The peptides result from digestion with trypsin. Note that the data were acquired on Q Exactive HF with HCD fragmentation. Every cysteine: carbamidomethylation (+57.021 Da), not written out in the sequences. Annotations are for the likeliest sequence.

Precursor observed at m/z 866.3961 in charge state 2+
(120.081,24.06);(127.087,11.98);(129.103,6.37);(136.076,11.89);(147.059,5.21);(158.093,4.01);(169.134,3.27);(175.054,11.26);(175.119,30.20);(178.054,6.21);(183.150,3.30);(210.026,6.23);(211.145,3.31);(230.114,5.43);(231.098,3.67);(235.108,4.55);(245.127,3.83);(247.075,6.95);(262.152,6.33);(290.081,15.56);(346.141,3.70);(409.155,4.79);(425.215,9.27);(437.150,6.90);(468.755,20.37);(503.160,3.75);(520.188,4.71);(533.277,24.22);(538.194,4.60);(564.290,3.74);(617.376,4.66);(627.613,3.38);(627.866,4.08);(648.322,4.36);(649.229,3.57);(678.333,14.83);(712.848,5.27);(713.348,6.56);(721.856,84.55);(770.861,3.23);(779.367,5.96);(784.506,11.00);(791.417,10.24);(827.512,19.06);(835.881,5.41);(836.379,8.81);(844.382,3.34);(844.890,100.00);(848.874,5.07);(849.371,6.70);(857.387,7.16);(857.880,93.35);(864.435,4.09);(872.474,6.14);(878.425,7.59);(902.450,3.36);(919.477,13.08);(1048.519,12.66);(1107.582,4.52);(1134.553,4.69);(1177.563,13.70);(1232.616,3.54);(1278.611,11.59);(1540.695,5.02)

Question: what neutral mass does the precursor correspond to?
1730.778 Da, obtained as 2 × (m/z − 1.00728).

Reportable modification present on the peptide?
Yes. What should be reported: carbamylation on the N-terminus.

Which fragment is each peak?
120.081 [imm F]; 136.076 [imm Y]; 147.059 [a1]; 158.093 [y1-NH3]; 175.054 [b1]; 175.119 [y1]; 231.098 [int(TE)]; 245.127 [y2-NH3]; 262.152 [y2]; 290.081 [b2]; 409.155 [a3]; 425.215 [y3]; 437.150 [b3]; 468.755 [y7^2+]; 520.188 [b4-H2O]; 533.277 [y8^2+]; 538.194 [b4]; 564.290 [y4-NH3]; 648.322 [y10^2+]; 649.229 [b5-H2O]; 678.333 [y5-NH3]; 712.848 [y11-H2O^2+]; 713.348 [y11-NH3^2+]; 721.856 [y11^2+]; 770.861 [y12-NH3^2+]; 779.367 [y12^2+]; 791.417 [y6-NH3]; 857.387 [parent-H2O^2+]; 857.880 [parent-NH3^2+]; 919.477 [y7-NH3]; 1048.519 [y8-NH3]; 1177.563 [y9-NH3]; 1278.611 [y10-NH3]; 1540.695 [y12-NH3]

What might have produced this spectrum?
[Carbamyl]-MDFTEEQINRYSR
Match confidence: 90%

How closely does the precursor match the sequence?
A theoretical m/z of 866.3914 puts the error at +5.4 ppm.

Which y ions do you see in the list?
y1, y2, y3, y7, y8, y10, y11 and y12.

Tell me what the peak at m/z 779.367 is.
For m/z 779.367, the assignment is y12^2+: the last 12 residues (DFTEEQINRYSR), charge 2+.